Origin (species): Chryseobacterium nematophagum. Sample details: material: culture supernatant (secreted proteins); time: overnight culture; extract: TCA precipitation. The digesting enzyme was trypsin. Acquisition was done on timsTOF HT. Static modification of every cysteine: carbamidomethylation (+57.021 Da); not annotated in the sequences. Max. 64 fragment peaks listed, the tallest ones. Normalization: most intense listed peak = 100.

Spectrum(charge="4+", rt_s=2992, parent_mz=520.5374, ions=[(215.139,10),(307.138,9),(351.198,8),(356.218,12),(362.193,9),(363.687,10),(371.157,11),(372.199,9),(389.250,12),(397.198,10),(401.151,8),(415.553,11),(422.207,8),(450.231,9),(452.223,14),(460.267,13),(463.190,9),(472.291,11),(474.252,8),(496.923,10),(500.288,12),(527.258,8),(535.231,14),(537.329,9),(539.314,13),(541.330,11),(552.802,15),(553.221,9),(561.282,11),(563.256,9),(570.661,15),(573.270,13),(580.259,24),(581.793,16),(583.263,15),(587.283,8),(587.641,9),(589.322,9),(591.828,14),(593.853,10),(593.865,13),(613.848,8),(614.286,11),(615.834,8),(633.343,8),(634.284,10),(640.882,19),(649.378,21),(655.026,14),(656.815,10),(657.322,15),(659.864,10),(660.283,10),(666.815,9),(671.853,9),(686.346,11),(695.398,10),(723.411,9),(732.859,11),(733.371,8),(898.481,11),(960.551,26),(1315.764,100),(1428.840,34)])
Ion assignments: y3 389.250, y8 960.551, y9^2+ 537.329, y10^2+ 593.865, y11 1315.764, y12 1428.840, b5 580.259, y4-18 500.288, y11-18^2+ 649.378, int(IEI) 356.218
Proposed sequence: VSYTEAIEILLNSKENKK - probable
Monoisotopic mass: 2078.1259 Da; Precursor mass error: -2.6 ppm; Explained intensity: 31%; Bond coverage: 7 of 17; Protein: Asparagine--tRNA ligase (asnS, A0A3M7TF71); Protein positions: 322-339; Organism: Chryseobacterium nematophagum; Observed mass: 2078.120 Da; Order taken from the database: V1-E5, L11-E15, N16-K18